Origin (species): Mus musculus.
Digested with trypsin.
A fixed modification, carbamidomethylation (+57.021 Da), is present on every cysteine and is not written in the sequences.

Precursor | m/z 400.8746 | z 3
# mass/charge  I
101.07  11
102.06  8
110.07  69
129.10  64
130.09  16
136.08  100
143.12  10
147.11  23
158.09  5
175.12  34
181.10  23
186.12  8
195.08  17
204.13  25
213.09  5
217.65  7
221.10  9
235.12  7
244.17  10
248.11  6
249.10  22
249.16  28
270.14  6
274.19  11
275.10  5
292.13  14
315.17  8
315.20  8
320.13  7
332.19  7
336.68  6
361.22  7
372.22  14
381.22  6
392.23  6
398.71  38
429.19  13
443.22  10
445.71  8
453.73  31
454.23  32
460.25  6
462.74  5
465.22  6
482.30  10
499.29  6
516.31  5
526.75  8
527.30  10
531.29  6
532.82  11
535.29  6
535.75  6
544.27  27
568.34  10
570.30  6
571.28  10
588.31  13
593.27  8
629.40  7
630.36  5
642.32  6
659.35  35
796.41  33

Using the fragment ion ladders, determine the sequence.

Since the precursor at m/z 400.8746 has charge 3+, its neutral mass is 1199.602 Da.

y series, C-terminal end first, starting from the mass of water plus a proton (19.018):
y1 147.11: +128.09 = K
y2 204.13: +57.02 = G
y3 332.19: +128.06 = Q
y4 460.25: +128.06 = Q
y5 588.31: +128.06 = Q
y6 659.35: +71.04 = A
y7 796.41: +137.06 = H
Going from the last y ion to the whole peptide (MH+): 404.20 = a stretch of undetermined residues

So far the sequence reads <404.20>HAQQQGK, with masses in place of the unread parts.

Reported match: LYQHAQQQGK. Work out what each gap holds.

LYQ weighs 404.206, for the gap of 404.20.
Calculated mass 1199.605 Da; observed 1199.602 Da.

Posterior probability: 0.99
Peaks accounted for:
mz,ion
101.07,imm. Q
110.07,imm. H
129.10,y1-H2O
130.09,y1-NH3
136.08,imm. Y
147.11,y1
186.12,y2-H2O
204.13,y2
249.16,a2
292.13,YQ internal
315.17,y3-NH3
332.19,y3
398.71,y7++
429.19,YQH internal
443.22,y4-NH3
454.23,y8-NH3++
460.25,y4
462.74,y8++
465.22,QHAQ internal
535.75,y9-NH3++
544.27,y9++
571.28,y5-NH3
588.31,y5
642.32,y6-NH3
659.35,y6
796.41,y7